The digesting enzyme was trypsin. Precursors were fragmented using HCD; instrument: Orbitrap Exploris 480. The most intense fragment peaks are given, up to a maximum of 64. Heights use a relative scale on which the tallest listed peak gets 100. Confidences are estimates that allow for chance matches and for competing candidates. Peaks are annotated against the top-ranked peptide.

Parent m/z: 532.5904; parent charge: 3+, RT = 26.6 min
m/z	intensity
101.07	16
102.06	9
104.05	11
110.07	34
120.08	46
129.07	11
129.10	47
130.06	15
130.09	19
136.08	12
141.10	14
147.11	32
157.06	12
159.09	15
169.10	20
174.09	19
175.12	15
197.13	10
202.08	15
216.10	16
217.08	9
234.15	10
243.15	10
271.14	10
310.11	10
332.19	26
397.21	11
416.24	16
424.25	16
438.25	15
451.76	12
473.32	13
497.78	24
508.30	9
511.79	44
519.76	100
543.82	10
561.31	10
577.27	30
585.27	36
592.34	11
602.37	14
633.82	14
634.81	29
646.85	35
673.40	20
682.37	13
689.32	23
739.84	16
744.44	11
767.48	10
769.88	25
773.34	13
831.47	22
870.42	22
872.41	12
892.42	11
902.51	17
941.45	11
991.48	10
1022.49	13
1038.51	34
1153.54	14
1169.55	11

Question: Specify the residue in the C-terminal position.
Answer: That is lysine (K).

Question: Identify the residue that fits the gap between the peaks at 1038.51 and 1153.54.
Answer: The spacing of 115.03 matches aspartate (D), whose residue mass is 115.03.

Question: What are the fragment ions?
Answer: 147.11 [y1]; 682.37 [y5]; 870.42 [y7]; 941.45 [y8]; 1038.51 [y9]; 519.76 [y9²⁺]; 1153.54 [y10]; 577.27 [y10²⁺]; 633.82 [y11²⁺]; 202.08 [b2]; 129.10 [y1-H2O]; 130.09 [y1-NH3]; 174.09 [a2]; 397.21 [int(IDPA)]; 101.07 [imm. Q]; 102.06 [imm. E]; 104.05 [imm. M]; 120.08 [imm. F]

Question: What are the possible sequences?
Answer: NSQIDPAGMKEFMK (confidence 99%)

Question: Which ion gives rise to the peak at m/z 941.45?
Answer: The annotation at m/z 941.45 is y8, which stands for the last 8 residues (AGMKEFMK), charge 1+.

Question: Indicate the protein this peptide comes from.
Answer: Uncharacterized protein (Amuc_1985, B2UNT0), residues 577 to 590.

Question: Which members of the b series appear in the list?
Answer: b2.

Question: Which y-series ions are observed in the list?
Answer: y1, y5, y7, y8, y9, y10 and y11.